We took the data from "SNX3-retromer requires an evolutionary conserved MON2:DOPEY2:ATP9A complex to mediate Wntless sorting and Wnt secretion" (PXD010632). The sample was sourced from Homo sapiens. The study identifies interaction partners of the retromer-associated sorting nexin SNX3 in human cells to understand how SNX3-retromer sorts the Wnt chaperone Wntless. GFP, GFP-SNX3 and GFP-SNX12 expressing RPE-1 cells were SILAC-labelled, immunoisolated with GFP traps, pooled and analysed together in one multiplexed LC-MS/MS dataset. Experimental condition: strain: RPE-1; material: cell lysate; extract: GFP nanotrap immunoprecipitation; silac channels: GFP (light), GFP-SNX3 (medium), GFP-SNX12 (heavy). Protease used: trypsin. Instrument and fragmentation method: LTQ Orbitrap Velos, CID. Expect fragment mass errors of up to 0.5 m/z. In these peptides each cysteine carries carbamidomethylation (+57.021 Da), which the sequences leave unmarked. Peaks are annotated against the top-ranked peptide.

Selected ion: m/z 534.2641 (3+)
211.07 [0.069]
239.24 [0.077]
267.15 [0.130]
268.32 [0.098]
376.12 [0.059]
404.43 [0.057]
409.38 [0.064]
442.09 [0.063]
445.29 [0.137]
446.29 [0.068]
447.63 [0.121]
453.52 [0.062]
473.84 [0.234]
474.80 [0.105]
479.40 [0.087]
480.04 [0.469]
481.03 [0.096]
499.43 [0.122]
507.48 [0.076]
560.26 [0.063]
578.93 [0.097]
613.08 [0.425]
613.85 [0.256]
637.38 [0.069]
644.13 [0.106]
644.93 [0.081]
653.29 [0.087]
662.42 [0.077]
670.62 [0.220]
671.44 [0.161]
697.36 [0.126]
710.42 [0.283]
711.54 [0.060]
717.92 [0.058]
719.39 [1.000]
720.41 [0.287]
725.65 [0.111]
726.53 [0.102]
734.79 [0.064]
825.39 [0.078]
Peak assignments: 376.12 is b3, 409.38 is y9 3+, 445.29 is y3, 447.63 is y10 3+, 479.40 is y7 2+, 560.26 is y4, 578.93 is b9 2+, 613.08 is y9 2+, 644.13 is b5, 697.36 is y5, 710.42 is y11-H2O 2+, 719.39 is y11 2+, 725.65 is b11 2+, 825.39 is y6
Sequence: YPDHMK(+4.03)QHDFFK(+4.03)
Confidence: very high, 99%
Modifications: a SILAC label on K6 and a SILAC label on K12
Chemical formula: C74H93[2H]8N19O19S
Theoretical neutral mass: 1599.7744 Da
Error: -2.4 ppm
Matched intensity: 46%
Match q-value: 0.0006
Precursor neutral mass: 1599.770 Da
Residues whose order the peaks leave open: H4-M5